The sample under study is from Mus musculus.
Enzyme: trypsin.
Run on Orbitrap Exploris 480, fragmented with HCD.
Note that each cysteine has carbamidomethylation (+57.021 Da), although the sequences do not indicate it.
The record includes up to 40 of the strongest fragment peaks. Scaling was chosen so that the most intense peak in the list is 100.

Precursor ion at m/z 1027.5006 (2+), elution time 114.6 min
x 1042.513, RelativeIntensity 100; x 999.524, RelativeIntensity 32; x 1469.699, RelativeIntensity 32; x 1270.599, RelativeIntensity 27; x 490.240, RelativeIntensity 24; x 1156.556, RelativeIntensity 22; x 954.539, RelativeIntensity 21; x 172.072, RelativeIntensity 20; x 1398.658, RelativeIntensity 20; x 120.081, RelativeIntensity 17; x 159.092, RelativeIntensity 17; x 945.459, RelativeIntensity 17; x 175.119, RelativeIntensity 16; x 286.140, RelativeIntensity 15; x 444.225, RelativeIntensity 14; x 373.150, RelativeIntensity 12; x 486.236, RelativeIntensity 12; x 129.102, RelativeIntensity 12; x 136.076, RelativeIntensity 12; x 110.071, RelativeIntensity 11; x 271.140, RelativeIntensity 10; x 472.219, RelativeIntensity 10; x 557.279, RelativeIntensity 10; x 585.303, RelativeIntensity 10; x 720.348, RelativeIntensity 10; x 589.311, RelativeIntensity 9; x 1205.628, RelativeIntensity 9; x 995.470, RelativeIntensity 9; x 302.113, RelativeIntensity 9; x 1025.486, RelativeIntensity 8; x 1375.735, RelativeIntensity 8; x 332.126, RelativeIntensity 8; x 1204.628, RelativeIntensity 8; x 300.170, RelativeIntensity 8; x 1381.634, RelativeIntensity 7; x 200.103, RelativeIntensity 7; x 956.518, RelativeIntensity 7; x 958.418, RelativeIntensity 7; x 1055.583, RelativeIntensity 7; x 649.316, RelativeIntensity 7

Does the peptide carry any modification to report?
None.

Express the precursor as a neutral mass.
Subtract 1.00728 from the m/z and multiply the result by 2: 2052.987 Da.

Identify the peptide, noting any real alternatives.
1. VADWLAQNNPPQMVWER, probability 99%

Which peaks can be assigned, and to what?
1042.51 → y8
1469.70 → y12
1270.60 → y10
490.24 → y3
1156.56 → y9
1398.66 → y11
159.09 → W immonium
945.46 → y7
175.12 → y1
286.14 → b3
444.23 → a4
373.15 → internal ADW
486.24 → internal ADWL
472.22 → b4
585.30 → b5
720.35 → y5
589.31 → y4
302.11 → internal DW
1025.49 → y8-NH3
300.17 → internal WL
1381.63 → y11-NH3
200.10 → internal AQ

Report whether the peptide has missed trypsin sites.
The peptide contains none.

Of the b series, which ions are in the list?
b3, b4 and b5.

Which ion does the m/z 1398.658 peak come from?
The signal at m/z 1398.658 corresponds to y11, namely the last 11 residues (QNNPPQMVWER), charge 1+.

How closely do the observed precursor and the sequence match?
Calculated m/z 1027.4993 implies an error of +1.3 ppm.